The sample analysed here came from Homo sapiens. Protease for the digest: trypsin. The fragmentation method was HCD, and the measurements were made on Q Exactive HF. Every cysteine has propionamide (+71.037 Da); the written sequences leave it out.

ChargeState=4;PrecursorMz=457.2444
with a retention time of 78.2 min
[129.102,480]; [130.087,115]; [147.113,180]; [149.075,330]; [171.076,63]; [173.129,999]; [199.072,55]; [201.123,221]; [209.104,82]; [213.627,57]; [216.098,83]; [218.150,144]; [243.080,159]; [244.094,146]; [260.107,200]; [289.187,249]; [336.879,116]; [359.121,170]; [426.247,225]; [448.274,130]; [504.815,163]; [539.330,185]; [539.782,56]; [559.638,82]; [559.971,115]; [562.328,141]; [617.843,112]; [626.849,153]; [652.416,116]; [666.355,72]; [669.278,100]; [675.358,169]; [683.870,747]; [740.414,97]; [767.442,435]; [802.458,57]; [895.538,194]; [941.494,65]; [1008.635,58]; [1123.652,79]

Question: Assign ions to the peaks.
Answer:
147.11: y1
218.15: y2
289.19: y3
426.25: y4
213.63: y4²⁺
539.33: y5
652.42: y6
767.44: y7
895.54: y8
448.27: y8²⁺
504.82: y9²⁺
336.88: y9³⁺
1123.65: y10
562.33: y10²⁺
626.85: y11²⁺
683.87: y12²⁺
740.41: y13²⁺
260.11: b2
129.10: y1-H2O
130.09: y1-NH3
201.12: y2-NH3
617.84: y11-H2O²⁺
675.36: y12-NH3²⁺
243.08: b2-NH3
209.10: internal HA
216.10: internal QS
244.09: internal NE
359.12: internal NED

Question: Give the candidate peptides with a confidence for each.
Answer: MQSINEDLKDILHAAK
Certainty: 99%
Not ruled out: none